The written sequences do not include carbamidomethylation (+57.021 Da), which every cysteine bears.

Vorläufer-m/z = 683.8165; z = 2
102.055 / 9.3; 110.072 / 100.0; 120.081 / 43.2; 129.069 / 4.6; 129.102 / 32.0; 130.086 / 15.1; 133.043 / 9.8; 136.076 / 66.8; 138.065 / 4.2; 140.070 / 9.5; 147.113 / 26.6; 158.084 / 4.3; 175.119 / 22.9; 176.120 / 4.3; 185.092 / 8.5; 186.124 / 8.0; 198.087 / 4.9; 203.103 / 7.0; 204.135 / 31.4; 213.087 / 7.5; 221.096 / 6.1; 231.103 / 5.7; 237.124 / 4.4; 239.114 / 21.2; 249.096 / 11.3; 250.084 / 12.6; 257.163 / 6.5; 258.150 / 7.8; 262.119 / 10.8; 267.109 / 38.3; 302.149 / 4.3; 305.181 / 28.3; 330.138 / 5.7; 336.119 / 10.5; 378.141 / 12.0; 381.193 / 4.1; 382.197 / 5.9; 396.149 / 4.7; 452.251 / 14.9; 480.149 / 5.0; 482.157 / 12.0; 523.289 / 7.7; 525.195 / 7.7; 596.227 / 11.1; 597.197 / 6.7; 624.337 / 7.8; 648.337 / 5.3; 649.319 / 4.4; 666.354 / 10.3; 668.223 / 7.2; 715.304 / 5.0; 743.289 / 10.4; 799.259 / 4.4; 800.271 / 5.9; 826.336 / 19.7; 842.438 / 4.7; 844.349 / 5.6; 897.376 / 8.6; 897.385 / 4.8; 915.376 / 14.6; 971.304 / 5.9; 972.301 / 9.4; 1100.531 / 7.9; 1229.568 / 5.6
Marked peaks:
147.113  y1
204.135  y2
305.181  y3
452.251  y4
523.289  y5
624.337  y6
842.438  y8
1100.531  y10
1229.568  y11
267.109  b2
396.149  b3
525.195  b4
596.227  b5
743.289  b6
844.349  b7
915.376  b8
129.102  y1-H2O
130.086  y1-NH3
186.124  y2-H2O
249.096  b2-H2O
378.141  b3-H2O
826.336  b7-H2O
897.376  b8-H2O
239.114  a2
715.304  a6
102.055  immonium E
110.072  immonium H
120.081  immonium F
Putative peptide: HEEEAFTAFTGK
Assignment confidence: near certain, 99%
Also possible: none
Modifications: none
Calculated monoisotopic mass: 1365.6201 Da
Explained intensity: 62%
Backbone bonds with an ion: 11 of 11
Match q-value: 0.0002
Observed mass: 1365.618 Da

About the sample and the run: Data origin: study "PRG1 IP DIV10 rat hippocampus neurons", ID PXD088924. The material is from Rattus norvegicus. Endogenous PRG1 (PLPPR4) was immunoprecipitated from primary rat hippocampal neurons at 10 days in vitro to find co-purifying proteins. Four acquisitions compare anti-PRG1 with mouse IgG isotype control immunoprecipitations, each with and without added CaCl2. The sample: material: primary hippocampal neurons, immunoprecipitate; time: 10 days in vitro. Proteolysis was carried out with trypsin. Source instrument: Q Exactive HF-X. Fragment peaks have been charge-reduced to 1+ wherever their charge could be determined.